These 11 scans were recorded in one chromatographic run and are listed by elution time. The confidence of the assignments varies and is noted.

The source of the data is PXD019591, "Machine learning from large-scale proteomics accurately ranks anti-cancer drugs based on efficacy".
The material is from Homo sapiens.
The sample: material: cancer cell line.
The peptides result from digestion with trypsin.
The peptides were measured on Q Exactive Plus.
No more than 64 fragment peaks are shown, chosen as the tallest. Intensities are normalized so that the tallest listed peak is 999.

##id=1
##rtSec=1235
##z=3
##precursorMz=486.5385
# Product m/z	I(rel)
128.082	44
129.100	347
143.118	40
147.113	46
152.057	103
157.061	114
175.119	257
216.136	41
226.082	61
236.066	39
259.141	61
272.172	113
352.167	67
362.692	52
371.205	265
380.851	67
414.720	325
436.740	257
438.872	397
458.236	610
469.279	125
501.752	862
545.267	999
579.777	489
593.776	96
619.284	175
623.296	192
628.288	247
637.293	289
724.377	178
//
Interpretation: NSS[Phospho]SSSSPSERPR
Estimated confidence: fairly high
Other possibilities: NS[Phospho]SSSSSPSERPR (very low)
The site of the modification is ambiguous.
Annotation for the first candidate:
m/z 175.12: y1
m/z 272.17: y2
m/z 371.21: y6++
m/z 414.72: y7++
m/z 458.24: y8++
m/z 501.75: y9++
m/z 545.27: y10++
m/z 724.38: y6-NH3
m/z 362.69: y6-NH3++
m/z 579.78: y11-H3PO4++
m/z 623.30: y12-H3PO4++

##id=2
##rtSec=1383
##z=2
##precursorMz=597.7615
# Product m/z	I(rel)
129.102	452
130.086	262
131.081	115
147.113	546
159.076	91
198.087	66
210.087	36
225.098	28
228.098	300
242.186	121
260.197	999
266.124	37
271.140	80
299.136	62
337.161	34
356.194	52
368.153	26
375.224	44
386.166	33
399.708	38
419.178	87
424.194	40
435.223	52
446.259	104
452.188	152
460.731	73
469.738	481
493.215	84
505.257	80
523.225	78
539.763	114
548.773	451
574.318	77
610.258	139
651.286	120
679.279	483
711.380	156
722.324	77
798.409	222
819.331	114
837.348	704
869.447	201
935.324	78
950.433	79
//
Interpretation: SAS[Phospho]ASHQADIK
Estimated confidence: high
Annotation:
m/z 147.11: y1
m/z 260.20: y2
m/z 375.22: y3
m/z 446.26: y4
m/z 574.32: y5
m/z 711.38: y6
m/z 356.19: y6++
m/z 798.41: y7
m/z 399.71: y7++
m/z 869.45: y8
m/z 435.22: y8++
m/z 159.08: b2
m/z 935.32: b9
m/z 129.10: y1-H2O
m/z 130.09: y1-NH3
m/z 242.19: y2-H2O
m/z 469.74: y9-H3PO4++
m/z 505.26: y10-H3PO4++
m/z 228.10: b3-H3PO4
m/z 299.14: b4-H3PO4
m/z 386.17: b5-H3PO4
m/z 523.23: b6-H3PO4
m/z 651.29: b7-H3PO4
m/z 722.32: b8-H3PO4
m/z 837.35: b9-H3PO4
m/z 419.18: b9-H3PO4++
m/z 950.43: b10-H3PO4
m/z 131.08: a2
m/z 548.77: precursor-H3PO4++
m/z 225.10: int SH
m/z 266.12: int HQ
m/z 337.16: int HQA
m/z 424.19: int ASHQ
m/z 452.19: int HQAD

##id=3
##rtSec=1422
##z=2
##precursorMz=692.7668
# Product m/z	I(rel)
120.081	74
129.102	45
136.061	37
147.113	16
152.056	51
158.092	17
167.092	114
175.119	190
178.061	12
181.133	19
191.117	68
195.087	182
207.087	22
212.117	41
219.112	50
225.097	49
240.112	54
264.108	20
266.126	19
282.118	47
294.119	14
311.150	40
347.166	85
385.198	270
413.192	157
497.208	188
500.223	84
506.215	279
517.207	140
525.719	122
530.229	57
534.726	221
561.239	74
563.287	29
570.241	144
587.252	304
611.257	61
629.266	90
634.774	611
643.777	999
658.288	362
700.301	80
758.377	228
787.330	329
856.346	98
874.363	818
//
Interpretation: FAGHSEAGGGS[Phospho]GDR
Estimated confidence: high
Annotation:
m/z 175.12: y1
m/z 347.17: y3
m/z 219.11: b2
m/z 413.19: b4
m/z 500.22: b5
m/z 629.27: b6
m/z 700.30: b7
m/z 158.09: y1-NH3
m/z 530.23: y6-H3PO4
m/z 587.25: y7-H3PO4
m/z 658.29: y8-H3PO4
m/z 787.33: y9-H3PO4
m/z 874.36: y10-H3PO4
m/z 506.22: y11-H3PO4++
m/z 534.73: y12-H3PO4++
m/z 570.24: y13-H3PO4++
m/z 611.26: b6-H2O
m/z 191.12: a2
m/z 385.20: a4
m/z 643.78: precursor-H3PO4++
m/z 167.09: int GH-CO
m/z 195.09: int GH
m/z 207.09: int HS-H2O
m/z 225.10: int HS
m/z 264.11: int GHS-H2O
m/z 266.13: int AGH
m/z 282.12: int GHS
m/z 120.08: imm(F)

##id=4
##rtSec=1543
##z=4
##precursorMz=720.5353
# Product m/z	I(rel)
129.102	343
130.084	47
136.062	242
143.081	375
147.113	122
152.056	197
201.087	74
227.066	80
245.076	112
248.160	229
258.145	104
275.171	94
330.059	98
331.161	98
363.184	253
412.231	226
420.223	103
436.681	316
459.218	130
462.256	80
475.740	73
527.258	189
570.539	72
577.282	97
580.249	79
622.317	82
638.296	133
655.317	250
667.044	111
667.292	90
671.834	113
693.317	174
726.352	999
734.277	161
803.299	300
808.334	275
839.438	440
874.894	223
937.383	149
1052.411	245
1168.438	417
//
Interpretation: KSDGAC[Carbamidomethyl]DS[Phospho]PSSDKENS[Phospho]SQIAQDHQK
Estimated confidence: very low
Other possibilities: KSDGAC[Carbamidomethyl]DS[Phospho]PSS[Phospho]DKENSSQIAQDHQK (very low); KSDGAC[Carbamidomethyl]DS[Phospho]PSSDKENSS[Phospho]QIAQDHQK (very low); KSDGAC[Carbamidomethyl]DS[Phospho]PS[Phospho]SDKENSSQIAQDHQK (very low)
The site of the modification is ambiguous.
Annotation for the first candidate:
m/z 147.11: y1
m/z 275.17: y2
m/z 412.23: y3
m/z 527.26: y4
m/z 655.32: y5
m/z 726.35: y6
m/z 839.44: y7
m/z 420.22: y7++
m/z 331.16: b3
m/z 459.22: b5
m/z 734.28: b7
m/z 129.10: y1-H2O
m/z 258.15: y2-NH3
m/z 475.74: y8-NH3++
m/z 803.30: b8-H3PO4

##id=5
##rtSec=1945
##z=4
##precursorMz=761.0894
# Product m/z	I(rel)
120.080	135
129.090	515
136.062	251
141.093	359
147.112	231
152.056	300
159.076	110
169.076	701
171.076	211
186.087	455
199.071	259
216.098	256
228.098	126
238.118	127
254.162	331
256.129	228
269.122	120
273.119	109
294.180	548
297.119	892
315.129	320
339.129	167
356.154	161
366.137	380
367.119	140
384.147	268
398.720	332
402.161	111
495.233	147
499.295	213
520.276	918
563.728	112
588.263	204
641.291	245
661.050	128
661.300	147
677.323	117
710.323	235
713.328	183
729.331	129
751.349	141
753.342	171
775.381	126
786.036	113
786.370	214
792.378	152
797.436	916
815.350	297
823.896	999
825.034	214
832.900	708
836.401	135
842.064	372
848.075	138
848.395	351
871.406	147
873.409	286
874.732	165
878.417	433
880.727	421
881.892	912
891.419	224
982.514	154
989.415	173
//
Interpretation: EGQSPASQAGTQHPPAQATAHSQSS[Phospho]PEFK
Estimated confidence: low
Other possibilities: EGQSPASQAGTQHPPAQATAHSQS[Phospho]SPEFK (very low); EGQSPASQAGTQHPPAQATAHS[Phospho]QSSPEFK (very low)
The site of the modification is ambiguous.
Annotation for the first candidate:
m/z 147.11: y1
m/z 294.18: y2
m/z 520.28: y4
m/z 563.73: y9++
m/z 881.89: y16++
m/z 588.26: y16+++
m/z 710.32: y19+++
m/z 729.33: y20+++
m/z 880.73: y25+++
m/z 315.13: b3
m/z 402.16: b4
m/z 891.42: y8-H3PO4
m/z 832.90: y16-H3PO4++
m/z 297.12: b3-H2O
m/z 384.15: b4-H2O
m/z 159.08: a2
m/z 238.12: int SPA-H2O
m/z 256.13: int SPA
m/z 273.12: int GQS
m/z 120.08: imm(F)

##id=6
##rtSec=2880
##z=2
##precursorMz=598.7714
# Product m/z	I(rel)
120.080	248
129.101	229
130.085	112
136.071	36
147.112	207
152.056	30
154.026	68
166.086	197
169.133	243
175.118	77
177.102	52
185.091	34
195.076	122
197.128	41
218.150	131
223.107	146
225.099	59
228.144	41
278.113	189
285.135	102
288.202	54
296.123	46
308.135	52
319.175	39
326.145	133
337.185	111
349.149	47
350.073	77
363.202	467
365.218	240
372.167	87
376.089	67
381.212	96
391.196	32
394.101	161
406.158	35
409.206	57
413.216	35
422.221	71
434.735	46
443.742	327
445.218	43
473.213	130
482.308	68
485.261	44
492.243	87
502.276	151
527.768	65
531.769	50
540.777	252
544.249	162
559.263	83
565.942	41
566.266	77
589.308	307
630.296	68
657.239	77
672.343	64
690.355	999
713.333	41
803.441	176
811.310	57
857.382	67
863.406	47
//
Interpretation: [Gln->pyro-Glu]-QT[Phospho]TITSHFAK
Estimated confidence: low
Other possibilities: [Gln->pyro-Glu]-QTT[Phospho]ITSHFAK (low)
The site of the modification is ambiguous.
Annotation for the first candidate:
m/z 147.11: y1
m/z 218.15: y2
m/z 365.22: y3
m/z 502.28: y4
m/z 589.31: y5
m/z 690.36: y6
m/z 803.44: y7
m/z 394.10: b3
m/z 129.10: y1-H2O
m/z 130.09: y1-NH3
m/z 672.34: y6-H2O
m/z 443.74: y8-H2O++
m/z 195.08: b2-H3PO4
m/z 296.12: b3-H3PO4
m/z 376.09: b3-H2O
m/z 409.21: b4-H3PO4
m/z 225.10: int SH
m/z 285.14: int HF
m/z 308.14: int TSH-H2O
m/z 326.15: int TSH
m/z 372.17: int SHF
m/z 473.21: int TSHF
m/z 120.08: imm(F)

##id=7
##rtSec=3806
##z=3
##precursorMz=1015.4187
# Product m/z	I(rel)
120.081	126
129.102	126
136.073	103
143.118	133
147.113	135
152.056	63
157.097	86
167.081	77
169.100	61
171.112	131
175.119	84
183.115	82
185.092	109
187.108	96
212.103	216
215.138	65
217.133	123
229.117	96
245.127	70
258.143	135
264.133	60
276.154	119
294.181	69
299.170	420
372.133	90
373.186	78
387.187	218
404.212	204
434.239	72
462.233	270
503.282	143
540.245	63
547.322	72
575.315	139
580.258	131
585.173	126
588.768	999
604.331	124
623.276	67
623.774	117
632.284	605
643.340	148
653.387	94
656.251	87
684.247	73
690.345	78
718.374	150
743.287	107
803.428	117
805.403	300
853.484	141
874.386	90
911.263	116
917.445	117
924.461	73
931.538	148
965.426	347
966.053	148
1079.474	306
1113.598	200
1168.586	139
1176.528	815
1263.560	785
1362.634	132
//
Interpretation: GIQYIDLS[Phospho]SDS[Phospho]EDVVSPNC[Carbamidomethyl]SNTVQEK
Estimated confidence: very low
Other possibilities: GIQYIDLS[Phospho]S[Phospho]DSEDVVSPNC[Carbamidomethyl]SNTVQEK (very low); GIQYIDLSS[Phospho]DS[Phospho]EDVVSPNC[Carbamidomethyl]SNTVQEK (very low)
The site of the modification is ambiguous.
Annotation for the first candidate:
m/z 147.11: y1
m/z 276.15: y2
m/z 404.21: y3
m/z 503.28: y4
m/z 604.33: y5
m/z 718.37: y6
m/z 805.40: y7
m/z 965.43: y8
m/z 1079.47: y9
m/z 540.25: y9++
m/z 1176.53: y10
m/z 588.77: y10++
m/z 1263.56: y11
m/z 632.28: y11++
m/z 1362.63: y12
m/z 171.11: b2
m/z 299.17: b3
m/z 462.23: b4
m/z 575.32: b5
m/z 690.35: b6
m/z 803.43: b7
m/z 129.10: y1-H2O
m/z 258.14: y2-H2O
m/z 387.19: y3-NH3
m/z 580.26: y10-NH3++
m/z 623.28: y11-H2O++
m/z 623.77: y11-NH3++
m/z 143.12: a2
m/z 434.24: a4
m/z 547.32: a5
m/z 157.10: int SP-CO
m/z 167.08: int SP-H2O
m/z 185.09: int SP
m/z 187.11: int VS
m/z 212.10: int PN
m/z 229.12: int ID
m/z 372.13: int PNC[Carbamidomethyl]
m/z 136.07: imm(Y)

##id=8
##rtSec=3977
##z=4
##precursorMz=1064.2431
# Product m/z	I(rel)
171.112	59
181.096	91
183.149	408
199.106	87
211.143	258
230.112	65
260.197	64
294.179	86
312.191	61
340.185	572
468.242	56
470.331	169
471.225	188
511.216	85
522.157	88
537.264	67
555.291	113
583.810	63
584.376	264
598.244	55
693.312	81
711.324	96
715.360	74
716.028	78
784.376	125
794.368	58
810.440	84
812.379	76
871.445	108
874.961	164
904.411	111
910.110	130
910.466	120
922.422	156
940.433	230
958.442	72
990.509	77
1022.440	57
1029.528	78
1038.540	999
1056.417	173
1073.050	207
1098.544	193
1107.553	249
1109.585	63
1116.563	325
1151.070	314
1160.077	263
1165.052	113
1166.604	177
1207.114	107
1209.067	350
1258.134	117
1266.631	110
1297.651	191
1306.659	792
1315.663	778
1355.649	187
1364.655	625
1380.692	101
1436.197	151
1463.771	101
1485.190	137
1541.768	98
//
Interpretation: SSS[Phospho]PTSSLTQPIEMPTLSSS[Phospho]PTEERPTVGPGQQDNPLLK
Estimated confidence: low
Other possibilities: SS[Phospho]SPTSSLTQPIEMPTLSSS[Phospho]PTEERPTVGPGQQDNPLLK (very low); S[Phospho]SSPTSSLTQPIEMPTLSSS[Phospho]PTEERPTVGPGQQDNPLLK (very low)
The site of the modification is ambiguous.
Annotation for the first candidate:
m/z 260.20: y2
m/z 470.33: y4
m/z 584.38: y5
m/z 1109.59: y10
m/z 555.29: y10++
m/z 1166.60: y11
m/z 583.81: y11++
m/z 1463.77: y14
m/z 810.44: y15++
m/z 874.96: y16++
m/z 1038.54: y19++
m/z 1209.07: y22++
m/z 1364.66: y25++
m/z 910.11: y25+++
m/z 1056.42: b10
m/z 1029.53: y19-H2O++
m/z 1073.05: y20-H3PO4++
m/z 1116.56: y21-H3PO4++
m/z 1160.08: y22-H3PO4++
m/z 1315.66: y25-H3PO4++
m/z 1355.65: y25-H2O++
m/z 522.16: b5-H2O
m/z 958.44: b10-H3PO4
m/z 171.11: int PT-CO
m/z 181.10: int PT-H2O
m/z 183.15: int PI-CO
m/z 199.11: int PT
m/z 211.14: int PI
m/z 230.11: int TQ
m/z 294.18: int PTL-H2O
m/z 312.19: int PTL
m/z 340.19: int PIE
m/z 468.24: int QPIE
m/z 471.23: int PIEM

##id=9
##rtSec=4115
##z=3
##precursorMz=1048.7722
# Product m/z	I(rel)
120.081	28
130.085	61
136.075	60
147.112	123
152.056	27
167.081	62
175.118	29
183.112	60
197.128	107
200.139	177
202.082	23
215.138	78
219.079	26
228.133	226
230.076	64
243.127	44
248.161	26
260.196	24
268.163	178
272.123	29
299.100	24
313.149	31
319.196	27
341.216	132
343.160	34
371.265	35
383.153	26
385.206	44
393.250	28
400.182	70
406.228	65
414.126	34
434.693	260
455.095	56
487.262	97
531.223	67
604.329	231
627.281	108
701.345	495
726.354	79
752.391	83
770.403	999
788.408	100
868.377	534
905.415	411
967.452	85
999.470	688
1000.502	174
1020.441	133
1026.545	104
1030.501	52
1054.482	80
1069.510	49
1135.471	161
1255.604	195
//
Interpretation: LTALNDSSLDLSMDSDNS[Phospho]MSVPS[Phospho]PTSATK
Estimated confidence: very low
Other possibilities: LTALNDSSLDLS[Phospho]MDSDNSMSVPS[Phospho]PTSATK (very low); LTALNDSSLDLSMDS[Phospho]DNSMSVPS[Phospho]PTSATK (very low)
The site of the modification is ambiguous.
Annotation for the first candidate:
m/z 147.11: y1
m/z 248.16: y2
m/z 319.20: y3
m/z 406.23: y4
m/z 604.33: y6
m/z 868.38: y8
m/z 434.69: y8++
m/z 967.45: y9
m/z 1054.48: y10
m/z 215.14: b2
m/z 1030.50: b10
m/z 130.09: y1-NH3
m/z 770.40: y8-H3PO4
m/z 197.13: b2-H2O
m/z 268.16: b3-H2O
m/z 200.14: int LN-CO
m/z 202.08: int ND-CO
m/z 219.08: int SM
m/z 228.13: int LN
m/z 230.08: int ND
m/z 343.16: int LND

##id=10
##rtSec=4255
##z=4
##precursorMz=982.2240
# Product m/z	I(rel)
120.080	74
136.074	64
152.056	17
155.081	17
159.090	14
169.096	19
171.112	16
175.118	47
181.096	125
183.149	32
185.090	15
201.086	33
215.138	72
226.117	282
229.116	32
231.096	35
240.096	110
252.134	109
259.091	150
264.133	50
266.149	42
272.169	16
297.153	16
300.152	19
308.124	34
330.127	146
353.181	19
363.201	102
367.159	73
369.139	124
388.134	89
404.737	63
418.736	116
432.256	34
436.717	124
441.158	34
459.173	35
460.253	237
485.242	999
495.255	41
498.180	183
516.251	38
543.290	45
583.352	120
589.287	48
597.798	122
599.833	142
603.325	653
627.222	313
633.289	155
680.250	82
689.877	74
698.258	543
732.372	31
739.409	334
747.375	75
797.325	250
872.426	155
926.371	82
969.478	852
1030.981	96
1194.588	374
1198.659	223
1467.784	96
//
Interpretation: [Gln->pyro-Glu]-QQEEEAVELQPPPPAPLS[Phospho]PPPPAPTAPQPPGDPLMSR
Estimated confidence: fairly high
Annotation:
m/z 175.12: y1
m/z 603.33: y5
m/z 872.43: y8
m/z 436.72: y8++
m/z 969.48: y9
m/z 485.24: y9++
m/z 1194.59: y11
m/z 597.80: y11++
m/z 732.37: y14++
m/z 240.10: b2
m/z 369.14: b3
m/z 498.18: b4
m/z 627.22: b5
m/z 698.26: b6
m/z 797.33: b7
m/z 926.37: b8
m/z 589.29: y11-NH3++
m/z 680.25: b6-H2O
m/z 155.08: int PG
m/z 169.10: int PA
m/z 171.11: int AV
m/z 201.09: int EA
m/z 226.12: int QP
m/z 229.12: int VE
m/z 231.10: int EE-CO
m/z 252.13: int PPG
m/z 259.09: int EE
m/z 266.15: int PPA
m/z 297.15: int APQ
m/z 300.15: int EAV
m/z 330.13: int EEA
m/z 363.20: int PPPA
m/z 367.16: int PPGD
m/z 388.13: int EEE
m/z 459.17: int EEEA
m/z 460.25: int PPPPA
m/z 495.26: int PTAPQ

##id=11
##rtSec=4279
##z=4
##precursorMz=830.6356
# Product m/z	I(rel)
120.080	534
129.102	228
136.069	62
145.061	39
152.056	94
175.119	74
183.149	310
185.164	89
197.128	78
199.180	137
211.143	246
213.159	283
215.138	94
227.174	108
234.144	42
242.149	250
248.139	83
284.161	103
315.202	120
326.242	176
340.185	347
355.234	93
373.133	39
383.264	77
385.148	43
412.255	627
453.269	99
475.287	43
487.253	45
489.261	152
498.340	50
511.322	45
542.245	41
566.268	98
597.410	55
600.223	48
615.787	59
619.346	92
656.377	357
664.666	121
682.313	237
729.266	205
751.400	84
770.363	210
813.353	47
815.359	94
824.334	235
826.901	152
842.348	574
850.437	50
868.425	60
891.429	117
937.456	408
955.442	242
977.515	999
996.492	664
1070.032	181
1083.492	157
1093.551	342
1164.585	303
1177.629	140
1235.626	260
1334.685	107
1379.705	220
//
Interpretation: AS[Phospho]TDNEELLQFPLELC[Carbamidomethyl]SDSLPSHPFPPAK
Estimated confidence: medium
Other possibilities: AST[Phospho]DNEELLQFPLELC[Carbamidomethyl]SDSLPSHPFPPAK (very low)
The site of the modification is ambiguous.
Annotation for the first candidate:
m/z 315.20: y3
m/z 412.26: y4
m/z 656.38: y6
m/z 977.52: y9
m/z 489.26: y9++
m/z 1177.63: y11
m/z 1379.71: y13
m/z 770.36: y14++
m/z 826.90: y15++
m/z 891.43: y16++
m/z 996.49: y18++
m/z 664.67: y18+++
m/z 1070.03: y19++
m/z 1083.49: y28+++
m/z 129.10: y1-H2O
m/z 600.22: b6-H3PO4
m/z 729.27: b7-H3PO4
m/z 842.35: b8-H3PO4
m/z 955.44: b9-H3PO4
m/z 183.15: int PL-CO
m/z 199.18: int LL-CO
m/z 211.14: int PL
m/z 227.17: int LL
m/z 242.15: int LQ
m/z 340.19: int PLE
m/z 355.23: int LLQ
m/z 373.13: int NEE
m/z 453.27: int PLEL
m/z 487.25: int FPLE
m/z 566.27: int PSHPF
m/z 120.08: imm(F)